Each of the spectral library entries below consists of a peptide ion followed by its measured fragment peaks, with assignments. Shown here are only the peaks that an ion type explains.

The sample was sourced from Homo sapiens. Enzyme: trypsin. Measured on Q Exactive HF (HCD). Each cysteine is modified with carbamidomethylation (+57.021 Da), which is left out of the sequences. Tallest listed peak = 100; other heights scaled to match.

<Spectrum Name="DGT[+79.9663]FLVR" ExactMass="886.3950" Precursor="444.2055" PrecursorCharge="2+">
<mz_array>120.082 145.061 173.057 175.120 256.094 257.162 267.675 274.188 309.193 337.704 354.071 387.273 395.218 403.163 534.342 617.379</mz_array>
<intensity_array>24 19 17 38 17 5 23 46 28 61 8 100 47 6 75 33</intensity_array>
<label>"imm F" "a2" "b2" "y1" "b3-H3PO4" "y2-NH3" "y4^2" "y2" "y5-H3PO4^2" "y6-H3PO4^2" "b3" "y3" "precursor-H3PO4^2" "b4-H3PO4" "y4" "y5-H3PO4"</label>
</Spectrum>
Posterior probability: 99%

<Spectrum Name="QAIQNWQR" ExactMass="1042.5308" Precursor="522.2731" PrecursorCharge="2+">
<mz_array>158.092 172.108 175.119 182.093 200.103 302.151 303.178 489.256 603.302 714.326 731.357 844.443</mz_array>
<intensity_array>18 29 100 31 11 16 11 17 34 17 41 35</intensity_array>
<label>"y1-NH3" "a2" "y1" "b2-H2O" "b2" "y4^2" "y2" "y3" "y4" "y5-NH3" "y5" "y6"</label>
</Spectrum>
Posterior probability: 99%

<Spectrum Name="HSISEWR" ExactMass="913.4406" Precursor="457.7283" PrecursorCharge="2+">
<mz_array>110.072 112.087 157.108 158.092 159.092 173.129 175.119 183.112 197.103 201.123 225.098 288.154 361.199 448.722 577.276 690.356 777.390</mz_array>
<intensity_array>100 5 4 14 4 13 65 5 7 16 36 12 15 5 4 6 25</intensity_array>
<label>"imm H" "imm R-NH3" "y1-H2O" "y1-NH3" "imm W" "int(SI-CO)" "y1" "int(SI-H2O)" "a2" "int(SI)" "b2" "int(SIS)" "y2" "precursor-H2O^2" "y4" "y5" "y6"</label>
</Spectrum>
Posterior probability: 99%